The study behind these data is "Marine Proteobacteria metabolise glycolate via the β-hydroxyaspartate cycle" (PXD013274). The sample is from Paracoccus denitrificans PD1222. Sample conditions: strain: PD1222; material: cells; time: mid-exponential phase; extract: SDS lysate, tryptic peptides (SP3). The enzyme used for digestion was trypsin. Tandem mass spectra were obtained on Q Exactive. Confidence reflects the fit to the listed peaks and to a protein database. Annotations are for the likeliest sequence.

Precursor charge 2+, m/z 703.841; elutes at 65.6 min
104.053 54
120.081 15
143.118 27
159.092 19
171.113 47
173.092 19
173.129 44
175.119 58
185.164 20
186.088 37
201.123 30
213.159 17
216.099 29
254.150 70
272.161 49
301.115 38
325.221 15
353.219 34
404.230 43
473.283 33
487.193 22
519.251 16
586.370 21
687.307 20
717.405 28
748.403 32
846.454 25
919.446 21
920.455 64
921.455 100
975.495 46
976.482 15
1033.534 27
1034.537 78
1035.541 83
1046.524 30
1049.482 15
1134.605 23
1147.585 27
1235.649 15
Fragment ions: 175.119 (y1 +R); 473.283 (y4 +ALN); 586.370 (y5 +I); 717.405 (y6 +M); 846.454 (y7 +E); 975.495 (y8 +E); 1046.524 (y9 +A); 1147.585 (y10 +T); 104.053 (imm(M))
ID: AGMTAEEMIALNR
Estimated probability: 99%
Alternatives: none
Molecular formula: C57H99N17O20S2; Theoretical neutral mass: 1405.6694 Da; Intensity explained: 23%; Cleavages seen: 8 of 12; Protein match: Transcriptional regulator, MarR family (Pden_1068, A1B0Y3); Location: 119-131; Protein's organism: Paracoccus denitrificans; Order taken from the database: A1-M3, A10-N12